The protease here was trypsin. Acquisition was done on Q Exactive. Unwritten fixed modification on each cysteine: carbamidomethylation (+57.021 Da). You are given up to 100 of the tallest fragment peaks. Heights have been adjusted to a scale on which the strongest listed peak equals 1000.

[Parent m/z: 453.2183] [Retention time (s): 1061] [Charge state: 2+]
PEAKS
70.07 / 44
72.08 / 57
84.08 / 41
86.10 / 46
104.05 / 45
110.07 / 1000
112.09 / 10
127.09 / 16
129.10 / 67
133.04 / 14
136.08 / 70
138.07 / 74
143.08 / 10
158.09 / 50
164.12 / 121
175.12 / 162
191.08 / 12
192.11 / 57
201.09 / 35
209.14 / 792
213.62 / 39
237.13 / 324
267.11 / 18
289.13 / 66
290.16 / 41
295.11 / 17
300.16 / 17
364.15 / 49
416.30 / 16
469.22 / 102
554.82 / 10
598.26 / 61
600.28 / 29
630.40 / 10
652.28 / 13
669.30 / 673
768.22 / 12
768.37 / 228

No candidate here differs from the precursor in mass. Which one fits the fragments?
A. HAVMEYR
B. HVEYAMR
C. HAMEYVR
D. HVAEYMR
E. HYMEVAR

Answer: D (HVAEYMR). The number of matched b and y ions is 3 for A, 5 for B, 2 for C, 7 for D and 2 for E.

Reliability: 0.99
Assigned peaks:
- imm. V, 72.08
- imm. M, 104.05
- imm. H, 110.07
- imm. R-17, 112.09
- imm. Y, 136.08
- y1-17, 158.09
- y1, 175.12
- int AE, 201.09
- a2, 209.14
- b2, 237.13
- int YM-28, 267.11
- y2-17, 289.13
- b3-18, 290.16
- int YM, 295.11
- int VAE, 300.16
- int AEY, 364.15
- y3, 469.22
- y4, 598.26
- b5, 600.28
- y5-17, 652.28
- y5, 669.30
- y6, 768.37